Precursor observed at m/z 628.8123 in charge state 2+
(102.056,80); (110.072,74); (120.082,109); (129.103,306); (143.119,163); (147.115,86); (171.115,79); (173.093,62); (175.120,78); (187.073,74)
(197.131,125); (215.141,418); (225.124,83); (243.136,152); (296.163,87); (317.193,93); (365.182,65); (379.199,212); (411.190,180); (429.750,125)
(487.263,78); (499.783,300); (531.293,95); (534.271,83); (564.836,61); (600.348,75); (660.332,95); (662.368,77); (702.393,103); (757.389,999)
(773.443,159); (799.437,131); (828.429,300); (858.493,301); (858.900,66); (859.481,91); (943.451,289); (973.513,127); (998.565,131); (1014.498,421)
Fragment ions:
y(1) +R	175.120
y(3) +AA	317.193
y(5) +VD	531.293
y(6) +E	660.332
y(7) +P	757.389
y(7)²⁺	379.199
y(8) +A	828.429
y(9) +D	943.451
y(10) +A	1014.498
b(2) +EL	243.136
b(2)-H2O	225.124
b(3)-H2O	296.163
b(4)-H2O	411.190
a(1)	102.056
a(2)	215.141
internal AD	187.073
Sequence: ELADAPEVDAAR
ID confidence: confident
Modifications: none; Elemental formula: C52H85N15O21; Backbone bonds with an ion: 8 of 11; Protein: L-aspartate oxidase (SAMN02745219_01075, A0A1M6DZP8); Stretches of unproven order: E1-L2, V8-D9

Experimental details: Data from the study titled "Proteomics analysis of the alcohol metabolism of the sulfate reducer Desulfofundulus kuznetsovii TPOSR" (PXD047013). Source species: Desulfofundulus sp. TPOSR. Recorded for this sample: strain: TPOSR (DSM 110707); genome: GCF_011393055.1; material: cells; treatment: methanol (20 mM) as electron donor; time: mid-exponential phase. Digestion: trypsin. Data were collected with HCD fragmentation on Orbitrap Exploris 480.